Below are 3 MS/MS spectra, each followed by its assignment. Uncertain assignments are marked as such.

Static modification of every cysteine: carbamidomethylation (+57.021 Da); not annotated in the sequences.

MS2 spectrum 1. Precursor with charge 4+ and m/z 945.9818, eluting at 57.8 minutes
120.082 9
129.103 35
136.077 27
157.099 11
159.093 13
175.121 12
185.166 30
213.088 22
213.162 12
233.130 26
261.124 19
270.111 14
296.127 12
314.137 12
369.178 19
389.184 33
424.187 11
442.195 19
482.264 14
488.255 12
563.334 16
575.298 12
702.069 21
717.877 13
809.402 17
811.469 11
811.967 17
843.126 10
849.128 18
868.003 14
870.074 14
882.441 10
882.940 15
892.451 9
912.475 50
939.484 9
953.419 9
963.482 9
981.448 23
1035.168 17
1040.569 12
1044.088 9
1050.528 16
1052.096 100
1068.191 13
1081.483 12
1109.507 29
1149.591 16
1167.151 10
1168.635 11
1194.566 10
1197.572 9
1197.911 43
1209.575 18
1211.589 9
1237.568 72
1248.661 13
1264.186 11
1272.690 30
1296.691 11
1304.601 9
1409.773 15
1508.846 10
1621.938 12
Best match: [+43.0058]-IYFRGEGDQQPDTQPGDVIIVLQQKPHDIFQR
Confidence: 0.80
Fragment annotation: 175.12 -> y1, 563.33 -> y4, 912.48 -> y7, 1040.57 -> y8, 1168.64 -> y9, 1296.69 -> y10, 1409.77 -> y11, 1508.85 -> y12, 1621.94 -> y13, 811.47 -> y13++, 868.00 -> y14++, 1052.10 -> y18++, 1272.69 -> y22++, 157.10 -> b1, 809.40 -> b6, 981.45 -> b8, 1109.51 -> b9, 1237.57 -> b10, 1264.19 -> y22-NH3++, 129.10 -> a1, 1209.58 -> a10, 185.17 -> int VI-CO, 213.09 -> int PD, 213.16 -> int VI, 270.11 -> int PGD, 296.13 -> int PDT-H2O, 314.14 -> int PDT, 369.18 -> int PGDV, 442.20 -> int QPDT, 482.26 -> int PGDVI, 120.08 -> immonium F, 136.08 -> immonium Y, 811.97 -> y13++ isotope

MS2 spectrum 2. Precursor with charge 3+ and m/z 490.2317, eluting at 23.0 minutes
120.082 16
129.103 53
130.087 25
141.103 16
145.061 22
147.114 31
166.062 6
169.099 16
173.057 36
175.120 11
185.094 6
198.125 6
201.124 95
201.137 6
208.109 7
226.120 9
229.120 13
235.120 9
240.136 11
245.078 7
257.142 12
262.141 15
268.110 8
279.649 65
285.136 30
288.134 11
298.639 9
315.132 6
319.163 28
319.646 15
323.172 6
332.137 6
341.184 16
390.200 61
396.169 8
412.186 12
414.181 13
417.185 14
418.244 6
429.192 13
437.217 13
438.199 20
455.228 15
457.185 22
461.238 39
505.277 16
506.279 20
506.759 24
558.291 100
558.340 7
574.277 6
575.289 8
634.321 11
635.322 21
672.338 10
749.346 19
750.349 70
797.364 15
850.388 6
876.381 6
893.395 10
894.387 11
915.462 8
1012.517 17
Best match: [+43.0058]-EFHPDKNPAAGDK
Confidence: 0.90
Monoisotopic mass: 1467.6743 Da
Fragment annotation: 147.11 -> y1, 262.14 -> y2, 319.16 -> y3, 390.20 -> y4, 461.24 -> y5, 558.29 -> y6, 279.65 -> y6++, 672.34 -> y7, 915.46 -> y9, 1012.52 -> y10, 506.76 -> y10++, 575.29 -> y11++, 173.06 -> b1, 457.19 -> b3, 797.36 -> b6, 129.10 -> y1-H2O, 130.09 -> y1-NH3, 893.40 -> b7-H2O, 894.39 -> b7-NH3, 145.06 -> a1, 429.19 -> a3, 141.10 -> int PA-CO, 169.10 -> int PA, 235.12 -> int HP, 240.14 -> int PAA, 257.14 -> int FH-CO, 285.14 -> int FH, 315.13 -> int AAGD, 341.18 -> int PDK, 412.19 -> int PAAGD, 455.23 -> int PDKN, 120.08 -> immonium F

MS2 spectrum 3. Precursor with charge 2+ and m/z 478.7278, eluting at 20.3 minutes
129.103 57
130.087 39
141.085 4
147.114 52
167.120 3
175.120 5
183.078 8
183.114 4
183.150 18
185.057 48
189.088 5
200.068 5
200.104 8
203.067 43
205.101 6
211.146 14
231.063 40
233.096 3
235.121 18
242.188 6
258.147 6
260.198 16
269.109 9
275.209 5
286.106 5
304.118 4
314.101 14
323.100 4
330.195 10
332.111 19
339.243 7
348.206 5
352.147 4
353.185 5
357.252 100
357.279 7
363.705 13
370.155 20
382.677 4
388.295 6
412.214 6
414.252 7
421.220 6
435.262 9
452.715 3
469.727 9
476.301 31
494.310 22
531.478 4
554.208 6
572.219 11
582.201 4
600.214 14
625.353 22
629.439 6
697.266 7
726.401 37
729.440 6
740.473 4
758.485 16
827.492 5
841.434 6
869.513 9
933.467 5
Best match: DDTMHPLK
Confidence: 0.99
Monoisotopic mass: 955.4433 Da
Termini: one end was not made by the enzyme
Fragment annotation: 147.11 -> y1, 260.20 -> y2, 357.25 -> y3, 494.31 -> y4, 625.35 -> y5, 726.40 -> y6, 363.71 -> y6++, 841.43 -> y7, 421.22 -> y7++, 231.06 -> b2, 332.11 -> b3, 600.21 -> b5, 697.27 -> b6, 129.10 -> y1-H2O, 130.09 -> y1-NH3, 242.19 -> y2-H2O, 339.24 -> y3-H2O, 476.30 -> y4-H2O, 412.21 -> y7-H2O++, 314.10 -> b3-H2O, 582.20 -> b5-H2O, 203.07 -> a2, 304.12 -> a3, 572.22 -> a5, 469.73 -> precursor-H2O++, 183.15 -> int PL-CO, 205.10 -> int TM-CO, 211.15 -> int PL, 233.10 -> int TM, 235.12 -> int HP, 269.11 -> int MH, 348.21 -> int HPL, 352.15 -> int TMH-H2O, 370.16 -> int TMH

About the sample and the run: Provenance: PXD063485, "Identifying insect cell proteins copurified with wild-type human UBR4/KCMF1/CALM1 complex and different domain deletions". Sample species: Trichoplusia ni. Recorded for this sample: strain: High Five cells; material: purified recombinant human UBR4/KCMF1/CALM1 complex with copurified insect proteins; extract: HisTrap affinity and size-exclusion purification. Peptides were produced with trypsin as the protease. Note that the data were acquired on Orbitrap Exploris 480 with HCD fragmentation.